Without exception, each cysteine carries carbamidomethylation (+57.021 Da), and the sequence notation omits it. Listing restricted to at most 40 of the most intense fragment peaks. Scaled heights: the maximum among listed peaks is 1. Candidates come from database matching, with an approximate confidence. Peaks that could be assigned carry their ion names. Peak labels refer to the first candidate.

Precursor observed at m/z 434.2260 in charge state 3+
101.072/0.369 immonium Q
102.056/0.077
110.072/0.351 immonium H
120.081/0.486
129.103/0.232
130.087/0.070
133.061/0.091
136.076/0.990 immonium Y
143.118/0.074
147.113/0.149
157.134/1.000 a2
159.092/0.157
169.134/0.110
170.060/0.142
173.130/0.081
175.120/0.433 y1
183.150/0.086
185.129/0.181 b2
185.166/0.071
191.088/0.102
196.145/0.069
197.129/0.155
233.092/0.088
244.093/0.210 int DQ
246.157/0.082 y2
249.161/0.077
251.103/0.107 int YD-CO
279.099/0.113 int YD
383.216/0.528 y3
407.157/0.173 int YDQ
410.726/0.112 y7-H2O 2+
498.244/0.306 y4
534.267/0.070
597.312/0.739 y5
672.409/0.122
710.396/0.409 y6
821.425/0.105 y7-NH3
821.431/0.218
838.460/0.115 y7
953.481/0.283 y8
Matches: {"ALYDQIVDHAR": 0.99}
Chemical formula: C57H89N17O18 | Calculated monoisotopic mass: 1299.6571 Da | Mass error: -0.8 ppm | Share of listed intensity explained: 71% | Precursor neutral mass: 1299.656 Da | Stretches of unproven order: A1-L2

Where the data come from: Derived from Streptomyces rimosus subsp. rimosus. Conditions of this sample: material: cells. Digestion protease: trypsin. MS instrument: Q Exactive HF. Multiply charged fragments may be listed at their singly charged m/z, since the data were charge-deconvoluted.